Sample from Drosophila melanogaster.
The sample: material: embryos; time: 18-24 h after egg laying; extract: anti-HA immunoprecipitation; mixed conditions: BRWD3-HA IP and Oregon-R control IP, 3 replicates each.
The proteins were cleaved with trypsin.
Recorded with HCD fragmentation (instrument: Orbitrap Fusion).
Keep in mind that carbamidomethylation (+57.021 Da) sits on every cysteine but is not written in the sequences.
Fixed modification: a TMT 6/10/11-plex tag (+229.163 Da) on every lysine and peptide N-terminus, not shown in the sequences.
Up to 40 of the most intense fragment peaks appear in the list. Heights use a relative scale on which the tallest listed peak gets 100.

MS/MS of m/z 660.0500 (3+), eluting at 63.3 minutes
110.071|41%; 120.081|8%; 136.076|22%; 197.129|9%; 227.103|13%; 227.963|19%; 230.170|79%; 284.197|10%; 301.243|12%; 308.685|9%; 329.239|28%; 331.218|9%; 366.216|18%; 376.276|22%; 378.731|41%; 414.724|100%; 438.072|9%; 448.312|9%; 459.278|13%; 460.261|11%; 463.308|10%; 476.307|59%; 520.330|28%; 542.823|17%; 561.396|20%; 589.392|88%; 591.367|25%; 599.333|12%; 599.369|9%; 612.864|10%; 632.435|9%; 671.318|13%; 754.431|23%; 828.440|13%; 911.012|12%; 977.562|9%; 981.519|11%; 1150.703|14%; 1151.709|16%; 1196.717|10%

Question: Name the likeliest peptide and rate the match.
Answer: TERPN[Deamidated]GLLIYAGSK
Estimated confidence: very strong

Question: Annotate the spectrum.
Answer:
- 136.08: Y immonium
- 230.17: tag ion
- 284.20: int. GLL
- 308.69: b3++
- 331.22: b1
- 376.28: y1
- 414.72: b5++
- 460.26: b2
- 463.31: y2
- 520.33: y3
- 591.37: y4
- 599.33: b3-NH3
- 612.86: b9++
- 754.43: y5
- 828.44: b5
- 981.52: b7-NH3
- 1150.70: y9
- 1151.71: y9 iso1

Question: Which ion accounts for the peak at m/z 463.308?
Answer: At m/z 463.308: y2, corresponding to the last 2 residues (SK), charge 1+.

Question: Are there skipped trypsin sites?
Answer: Missed sites: 0.